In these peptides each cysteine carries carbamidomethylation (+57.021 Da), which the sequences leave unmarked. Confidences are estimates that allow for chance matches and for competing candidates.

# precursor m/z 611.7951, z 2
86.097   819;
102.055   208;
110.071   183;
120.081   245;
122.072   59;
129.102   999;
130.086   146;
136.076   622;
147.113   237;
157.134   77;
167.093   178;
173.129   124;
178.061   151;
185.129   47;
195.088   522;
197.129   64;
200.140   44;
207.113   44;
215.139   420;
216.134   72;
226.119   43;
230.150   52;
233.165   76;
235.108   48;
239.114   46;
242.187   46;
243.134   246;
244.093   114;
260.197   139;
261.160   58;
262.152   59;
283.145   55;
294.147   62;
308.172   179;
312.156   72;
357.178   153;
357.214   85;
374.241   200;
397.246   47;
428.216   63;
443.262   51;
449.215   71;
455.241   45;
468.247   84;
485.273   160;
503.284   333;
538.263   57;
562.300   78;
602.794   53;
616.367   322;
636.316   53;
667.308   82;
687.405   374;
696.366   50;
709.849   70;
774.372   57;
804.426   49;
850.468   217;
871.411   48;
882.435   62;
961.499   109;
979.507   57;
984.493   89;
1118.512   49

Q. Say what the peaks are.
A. 147.113 = y1+; 260.197 = y2+; 503.284 = y4+; 243.134 = b2+; 357.178 = b3+; 129.102 = y1-H2O+; 130.086 = y1-NH3+; 242.187 = y2-H2O+; 357.214 = y3-H2O+; 485.273 = y4-H2O+; 215.139 = a2+; 602.794 = precursor-H2O++; 86.097 = imm. L/I; 120.081 = imm. F

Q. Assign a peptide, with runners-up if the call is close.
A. [Acetyl]-ISNDTFQDLK (confidence 90%)

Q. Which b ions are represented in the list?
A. b2 and b3.

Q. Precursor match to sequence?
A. m/z (calc) = 611.8011; error = -9.9 ppm.